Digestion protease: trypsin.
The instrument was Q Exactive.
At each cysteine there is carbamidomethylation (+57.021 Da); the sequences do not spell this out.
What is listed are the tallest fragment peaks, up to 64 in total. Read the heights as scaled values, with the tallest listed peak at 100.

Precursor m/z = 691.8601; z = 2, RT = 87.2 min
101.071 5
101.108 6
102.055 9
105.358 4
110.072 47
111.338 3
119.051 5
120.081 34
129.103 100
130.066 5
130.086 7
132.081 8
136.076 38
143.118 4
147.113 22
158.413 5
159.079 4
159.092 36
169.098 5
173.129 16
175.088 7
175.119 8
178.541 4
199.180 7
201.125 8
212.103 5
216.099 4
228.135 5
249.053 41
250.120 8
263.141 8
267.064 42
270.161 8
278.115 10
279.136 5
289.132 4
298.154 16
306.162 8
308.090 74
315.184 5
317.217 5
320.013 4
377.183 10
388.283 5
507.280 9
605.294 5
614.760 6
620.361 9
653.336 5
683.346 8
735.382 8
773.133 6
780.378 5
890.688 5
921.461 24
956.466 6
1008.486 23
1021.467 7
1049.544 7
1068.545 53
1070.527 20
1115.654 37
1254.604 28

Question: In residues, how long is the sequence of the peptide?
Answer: Number of residues: 11.

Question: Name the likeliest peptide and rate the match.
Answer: KWFWDLTTGTK
Confidence: near certain, 99%
Close rivals: none in contention

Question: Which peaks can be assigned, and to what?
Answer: y1 +K at 147.11; y5 at 507.28; y6 +L at 620.36; y7 +D at 735.38; y8 +W at 921.46; y9 +F at 1068.55; y10 +W at 1254.60; b2 +KW at 315.18; y1-H2O at 129.10; y1-NH3 at 130.09; b2-NH3 at 298.15; a1 at 101.11; prec-NH3^2 at 683.35; imm F at 120.08; imm W at 159.09

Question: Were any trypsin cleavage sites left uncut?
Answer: 1 altogether: after K1.

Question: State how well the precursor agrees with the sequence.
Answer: A theoretical m/z of 691.8588 puts the error at +1.9 ppm.

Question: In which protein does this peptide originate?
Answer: Hemopexin (HPX, P20058, Oryctolagus cuniculus), residues 169 to 179; the same sequence is also encoded elsewhere (other genes: 1).

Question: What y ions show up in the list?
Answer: y1, y5, y6, y7, y8, y9 and y10.